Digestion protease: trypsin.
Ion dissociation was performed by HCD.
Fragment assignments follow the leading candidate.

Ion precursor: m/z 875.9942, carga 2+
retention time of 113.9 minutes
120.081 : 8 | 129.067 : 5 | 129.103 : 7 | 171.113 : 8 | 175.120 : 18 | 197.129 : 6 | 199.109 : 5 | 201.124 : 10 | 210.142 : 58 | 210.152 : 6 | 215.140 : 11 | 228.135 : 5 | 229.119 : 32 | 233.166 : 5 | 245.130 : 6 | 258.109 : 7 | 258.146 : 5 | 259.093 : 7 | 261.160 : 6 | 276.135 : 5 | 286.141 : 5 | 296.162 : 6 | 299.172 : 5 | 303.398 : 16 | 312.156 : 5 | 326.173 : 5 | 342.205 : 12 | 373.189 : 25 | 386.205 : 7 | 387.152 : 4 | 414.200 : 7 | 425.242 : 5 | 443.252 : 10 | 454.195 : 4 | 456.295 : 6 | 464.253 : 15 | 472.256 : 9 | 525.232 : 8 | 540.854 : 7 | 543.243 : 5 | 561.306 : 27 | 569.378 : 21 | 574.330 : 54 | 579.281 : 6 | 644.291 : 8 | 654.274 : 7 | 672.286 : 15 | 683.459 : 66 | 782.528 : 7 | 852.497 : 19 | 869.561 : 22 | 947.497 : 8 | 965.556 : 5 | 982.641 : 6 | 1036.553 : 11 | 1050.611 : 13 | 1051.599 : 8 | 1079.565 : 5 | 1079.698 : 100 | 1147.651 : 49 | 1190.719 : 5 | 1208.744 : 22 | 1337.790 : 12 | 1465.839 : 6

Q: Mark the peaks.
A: 175.120 (y1); 228.135 (int GIG); 258.109 (int GAE); 258.146 (a3); 286.141 (b3); 299.172 (int GIGA); 386.205 (a5); 387.152 (int GAEE); 414.200 (b5); 525.232 (b6-H2O); 543.243 (b6); 569.378 (y5-NH3); 644.291 (a7); 654.274 (b7-H2O); 672.286 (b7); 683.459 (y6); 782.528 (y7); 869.561 (y8); 982.641 (y9); 1079.698 (y10); 1190.719 (y11-H2O); 1208.744 (y11); 1337.790 (y12); 1465.839 (y14)

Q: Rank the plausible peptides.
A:
1. DGIGAEEPISVPGLLKR - 0.99

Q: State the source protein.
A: Very long-chain-fatty-acid--CoA ligase bubblegum (bgm, Q9V3S9), residues 38 to 54.

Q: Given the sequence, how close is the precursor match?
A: Compared with the calculated m/z (875.9885), the error amounts to +6.5 ppm.

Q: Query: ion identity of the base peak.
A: The peak at m/z 1079.698 belongs to y10, i.e. the last 10 residues (PISVPGLLKR), charge 1+.

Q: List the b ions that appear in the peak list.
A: b3, b5, b6 and b7.